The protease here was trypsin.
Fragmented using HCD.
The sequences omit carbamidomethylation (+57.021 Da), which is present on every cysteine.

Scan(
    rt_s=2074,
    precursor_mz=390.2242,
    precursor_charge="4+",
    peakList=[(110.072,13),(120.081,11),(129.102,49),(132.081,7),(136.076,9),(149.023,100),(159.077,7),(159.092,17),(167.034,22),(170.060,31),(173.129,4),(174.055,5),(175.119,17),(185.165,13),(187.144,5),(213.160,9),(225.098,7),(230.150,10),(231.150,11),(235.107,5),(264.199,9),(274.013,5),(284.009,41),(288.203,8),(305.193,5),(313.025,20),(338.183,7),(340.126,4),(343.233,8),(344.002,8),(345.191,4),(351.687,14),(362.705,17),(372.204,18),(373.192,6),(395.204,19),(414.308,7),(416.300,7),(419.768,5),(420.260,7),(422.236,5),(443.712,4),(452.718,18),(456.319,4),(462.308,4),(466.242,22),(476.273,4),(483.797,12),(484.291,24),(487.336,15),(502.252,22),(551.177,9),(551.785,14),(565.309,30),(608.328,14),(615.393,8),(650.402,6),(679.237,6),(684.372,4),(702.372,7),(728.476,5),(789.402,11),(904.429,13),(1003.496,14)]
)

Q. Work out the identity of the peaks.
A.
- 175.119: y1
- 338.183: y2
- 466.242: y3
- 565.309: y4
- 702.372: y5
- 351.687: y5²⁺
- 789.402: y6
- 395.204: y6²⁺
- 904.429: y7
- 452.718: y7²⁺
- 1003.496: y8
- 502.252: y8²⁺
- 551.785: y9²⁺
- 608.328: y10²⁺
- 343.233: b3
- 456.319: b4
- 443.712: y7-H2O²⁺
- 187.144: a2
- 340.126: DSH internal
- 110.072: imm(H)
- 136.076: imm(Y)

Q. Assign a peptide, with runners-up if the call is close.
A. LTKLVVDSHVQYR (confident)

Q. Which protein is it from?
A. Pre-mRNA-processing-splicing factor 8 (PRPF8, Q6P2Q9), residues 553 to 565.